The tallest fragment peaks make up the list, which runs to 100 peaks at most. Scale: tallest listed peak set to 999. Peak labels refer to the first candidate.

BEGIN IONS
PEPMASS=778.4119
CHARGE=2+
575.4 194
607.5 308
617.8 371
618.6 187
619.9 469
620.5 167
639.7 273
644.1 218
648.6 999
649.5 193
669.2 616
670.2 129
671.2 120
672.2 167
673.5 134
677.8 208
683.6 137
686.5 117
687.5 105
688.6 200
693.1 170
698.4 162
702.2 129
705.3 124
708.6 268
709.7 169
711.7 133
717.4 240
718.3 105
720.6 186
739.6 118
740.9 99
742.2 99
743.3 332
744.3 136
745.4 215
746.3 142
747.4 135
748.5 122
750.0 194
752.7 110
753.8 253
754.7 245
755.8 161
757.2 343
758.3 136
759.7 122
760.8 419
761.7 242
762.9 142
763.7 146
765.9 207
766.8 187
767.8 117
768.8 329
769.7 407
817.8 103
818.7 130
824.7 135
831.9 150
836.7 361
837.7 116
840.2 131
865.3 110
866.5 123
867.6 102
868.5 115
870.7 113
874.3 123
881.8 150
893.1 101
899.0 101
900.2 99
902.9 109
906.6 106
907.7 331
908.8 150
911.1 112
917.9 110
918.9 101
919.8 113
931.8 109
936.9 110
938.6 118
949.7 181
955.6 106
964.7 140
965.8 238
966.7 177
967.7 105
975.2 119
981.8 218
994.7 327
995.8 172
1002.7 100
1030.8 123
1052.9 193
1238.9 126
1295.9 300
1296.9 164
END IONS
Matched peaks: 607.5 = y5, 708.6 = y6 +T, 836.7 = y7 +Q, 907.7 = y8 +A, 994.7 = y9 +S, 1238.9 = y11 +PF, 619.9 = y11^2, 1295.9 = y12 +G, 648.6 = y12^2, 649.5 = b6, 720.6 = b7 +A, 949.7 = b9 +QT, 769.7 = precursor-H2O^2, 837.7 = y7 iso1, 908.8 = y8 iso1, 995.8 = y9 iso1, 1296.9 = y12 iso1
Top candidate: FLGPFSAQTPSYLK
Confidence: very strong
PTMs: none; Calculated monoisotopic mass: 1554.8082 Da; Precursor error: +0.7 ppm; Matched intensity: 27%; Backbone bonds with an ion: 7 of 13; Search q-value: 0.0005

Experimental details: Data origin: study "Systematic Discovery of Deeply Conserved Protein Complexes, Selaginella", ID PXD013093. Sample: Selaginella moellendorffii. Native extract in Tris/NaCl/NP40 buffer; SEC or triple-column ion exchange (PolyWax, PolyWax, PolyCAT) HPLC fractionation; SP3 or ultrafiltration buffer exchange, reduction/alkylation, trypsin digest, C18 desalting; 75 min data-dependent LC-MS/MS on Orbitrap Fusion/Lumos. Conditions of this sample: run type: fraction series; material: green tissue; extract: native protein extract, size exclusion chromatography; fraction: SEC fraction 26. Cleaved with trypsin. Instrument of acquisition: Orbitrap Fusion Lumos. MS2 resolution: low (0.5 m/z tolerance).